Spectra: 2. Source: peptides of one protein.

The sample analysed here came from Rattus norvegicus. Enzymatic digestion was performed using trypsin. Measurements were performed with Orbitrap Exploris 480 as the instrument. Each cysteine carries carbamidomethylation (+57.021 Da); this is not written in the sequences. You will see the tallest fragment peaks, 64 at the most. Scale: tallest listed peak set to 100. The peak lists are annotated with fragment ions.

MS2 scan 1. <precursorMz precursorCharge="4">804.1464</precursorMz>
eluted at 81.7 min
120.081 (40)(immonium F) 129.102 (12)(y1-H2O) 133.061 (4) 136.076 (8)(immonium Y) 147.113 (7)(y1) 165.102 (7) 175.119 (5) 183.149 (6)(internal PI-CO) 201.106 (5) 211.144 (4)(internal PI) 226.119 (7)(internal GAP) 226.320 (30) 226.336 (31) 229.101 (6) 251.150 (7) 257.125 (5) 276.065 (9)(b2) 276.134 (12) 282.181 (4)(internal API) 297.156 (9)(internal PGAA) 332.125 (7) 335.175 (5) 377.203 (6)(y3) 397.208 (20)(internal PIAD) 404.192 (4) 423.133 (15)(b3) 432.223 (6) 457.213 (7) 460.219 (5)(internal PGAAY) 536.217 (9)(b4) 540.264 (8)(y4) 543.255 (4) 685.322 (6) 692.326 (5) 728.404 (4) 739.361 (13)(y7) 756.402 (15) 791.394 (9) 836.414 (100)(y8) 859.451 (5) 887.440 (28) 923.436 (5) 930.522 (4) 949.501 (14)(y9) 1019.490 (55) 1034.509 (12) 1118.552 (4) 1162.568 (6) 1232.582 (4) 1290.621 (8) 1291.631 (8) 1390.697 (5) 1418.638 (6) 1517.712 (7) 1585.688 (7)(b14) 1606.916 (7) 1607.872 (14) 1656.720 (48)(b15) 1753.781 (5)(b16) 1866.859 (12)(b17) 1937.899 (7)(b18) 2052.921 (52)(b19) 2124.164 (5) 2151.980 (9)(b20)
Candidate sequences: {"DCFIVYQGHHGDVGAPIADVILPGAAYTEK": "99%"}

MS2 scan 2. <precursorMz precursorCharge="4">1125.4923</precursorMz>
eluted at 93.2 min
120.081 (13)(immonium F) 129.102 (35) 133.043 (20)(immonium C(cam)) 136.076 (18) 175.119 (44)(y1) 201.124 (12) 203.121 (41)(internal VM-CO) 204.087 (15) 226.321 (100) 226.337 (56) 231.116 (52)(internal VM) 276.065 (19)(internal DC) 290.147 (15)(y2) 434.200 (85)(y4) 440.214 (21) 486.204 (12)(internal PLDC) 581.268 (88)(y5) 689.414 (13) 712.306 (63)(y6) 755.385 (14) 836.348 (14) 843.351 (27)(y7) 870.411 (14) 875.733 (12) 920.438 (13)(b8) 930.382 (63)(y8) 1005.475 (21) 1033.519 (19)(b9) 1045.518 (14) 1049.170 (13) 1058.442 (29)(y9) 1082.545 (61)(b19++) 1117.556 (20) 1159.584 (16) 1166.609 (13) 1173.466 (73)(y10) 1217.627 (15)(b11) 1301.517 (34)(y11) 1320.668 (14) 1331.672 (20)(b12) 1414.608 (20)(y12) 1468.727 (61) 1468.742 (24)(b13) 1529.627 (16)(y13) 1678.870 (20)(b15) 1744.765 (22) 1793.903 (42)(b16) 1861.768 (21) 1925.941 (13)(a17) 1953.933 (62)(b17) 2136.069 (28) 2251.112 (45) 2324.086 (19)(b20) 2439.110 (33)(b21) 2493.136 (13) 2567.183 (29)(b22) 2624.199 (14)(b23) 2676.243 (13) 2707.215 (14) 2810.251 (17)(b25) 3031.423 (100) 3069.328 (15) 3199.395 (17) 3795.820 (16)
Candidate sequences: {"AREGVMEFLLANHPLDCPICDQGGECDLQDQSMMFGSDR": "99%"}

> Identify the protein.
NADH-ubiquinone oxidoreductase 75 kDa subunit, mitochondrial (Ndufs1, Q66HF1).

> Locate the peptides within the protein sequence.
AREGVMEFLLANHPLDCPICDQGGECDLQDQSMMFGSDR (112-150), DCFIVYQGHHGDVGAPIADVILPGAAYTEK (563-592).

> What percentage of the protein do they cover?
9% (69 of 727 residues).